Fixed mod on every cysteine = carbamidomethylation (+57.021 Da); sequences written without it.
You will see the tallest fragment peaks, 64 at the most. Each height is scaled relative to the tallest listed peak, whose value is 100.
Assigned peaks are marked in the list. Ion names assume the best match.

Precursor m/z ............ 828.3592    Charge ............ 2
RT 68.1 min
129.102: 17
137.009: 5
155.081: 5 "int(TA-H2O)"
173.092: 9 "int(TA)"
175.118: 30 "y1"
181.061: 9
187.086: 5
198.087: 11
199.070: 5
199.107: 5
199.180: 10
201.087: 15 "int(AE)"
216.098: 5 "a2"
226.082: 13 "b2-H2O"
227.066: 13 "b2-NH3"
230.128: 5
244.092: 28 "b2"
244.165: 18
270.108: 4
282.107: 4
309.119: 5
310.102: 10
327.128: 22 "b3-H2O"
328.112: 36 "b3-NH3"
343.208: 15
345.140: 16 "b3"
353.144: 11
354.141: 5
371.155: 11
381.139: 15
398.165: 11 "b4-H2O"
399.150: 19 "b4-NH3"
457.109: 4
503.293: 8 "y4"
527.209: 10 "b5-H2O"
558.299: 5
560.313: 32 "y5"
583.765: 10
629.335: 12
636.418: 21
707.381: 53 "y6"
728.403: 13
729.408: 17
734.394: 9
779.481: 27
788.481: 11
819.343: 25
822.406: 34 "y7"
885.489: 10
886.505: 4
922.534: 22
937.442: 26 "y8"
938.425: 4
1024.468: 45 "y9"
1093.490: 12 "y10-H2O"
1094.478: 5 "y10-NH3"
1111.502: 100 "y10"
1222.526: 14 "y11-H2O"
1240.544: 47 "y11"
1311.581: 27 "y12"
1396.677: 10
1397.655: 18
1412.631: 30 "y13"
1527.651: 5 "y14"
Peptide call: QDTAESSDDFGSQLR - 99%
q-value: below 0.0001
Measured neutral mass: 1654.704 Da

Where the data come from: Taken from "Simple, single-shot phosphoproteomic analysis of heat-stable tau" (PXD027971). Species listed for the study: Macaca mulatta and Rattus norvegicus. Experimental condition: material: dorsolateral prefrontal cortex; time: 15.5 years of age; age group: young; extract: heat-stable fraction, total lysate (unenriched). Protease: trypsin. Source instrument: Q Exactive.